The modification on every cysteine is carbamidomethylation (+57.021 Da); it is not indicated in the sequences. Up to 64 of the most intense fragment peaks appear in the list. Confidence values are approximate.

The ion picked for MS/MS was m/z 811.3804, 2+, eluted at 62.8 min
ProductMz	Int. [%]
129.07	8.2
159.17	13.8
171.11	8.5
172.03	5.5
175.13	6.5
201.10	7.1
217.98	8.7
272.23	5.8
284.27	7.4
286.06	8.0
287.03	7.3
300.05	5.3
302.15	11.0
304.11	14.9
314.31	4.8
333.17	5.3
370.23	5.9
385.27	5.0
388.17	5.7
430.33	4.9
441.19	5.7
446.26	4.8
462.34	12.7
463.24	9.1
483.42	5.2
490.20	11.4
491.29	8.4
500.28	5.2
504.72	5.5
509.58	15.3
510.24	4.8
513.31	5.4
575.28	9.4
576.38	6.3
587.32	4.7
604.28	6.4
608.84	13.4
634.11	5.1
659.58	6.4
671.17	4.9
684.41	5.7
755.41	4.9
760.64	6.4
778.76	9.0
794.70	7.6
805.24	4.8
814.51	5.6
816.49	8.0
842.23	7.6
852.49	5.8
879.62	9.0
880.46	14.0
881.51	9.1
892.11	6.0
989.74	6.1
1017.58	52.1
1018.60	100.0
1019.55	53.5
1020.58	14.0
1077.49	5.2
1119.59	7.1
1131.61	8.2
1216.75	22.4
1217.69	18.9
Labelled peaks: y9 1018.60 | y9 isotope 1019.55 | y11 1216.75 | y11 isotope 1217.69 | immonium W 159.17 | y11(2+) 608.84 | b2 217.98 | y1-18 129.07 | y10 1119.59 | b6 604.28 | y12(2+) 659.58 | b4-18 388.17 | y2 333.17 | y3 446.26
ID: GCSTPTGGEELSLWK - very high
Modifications: only the fixed ones
Elemental formula: C69H108N18O25S
Mass error: +0.5 ppm
Backbone bonds with an ion: 7 of 14
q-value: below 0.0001
From protein: Adaptor complexes medium subunit family protein (TGME49_230920, A0A125YFX8)
Observed mass: 1620.746 Da
Residues the ladder does not order: G1-C2, G7-S12, W14-K15

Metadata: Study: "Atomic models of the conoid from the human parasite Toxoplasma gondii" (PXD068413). Organism of origin: Toxoplasma gondii. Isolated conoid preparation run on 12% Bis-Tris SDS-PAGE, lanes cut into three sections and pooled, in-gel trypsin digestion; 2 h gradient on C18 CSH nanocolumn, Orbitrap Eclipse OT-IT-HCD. Peptides were generated by digestion with trypsin. Which instrument? Orbitrap Eclipse. Fragment masses are of low resolution, good to about 0.5 m/z.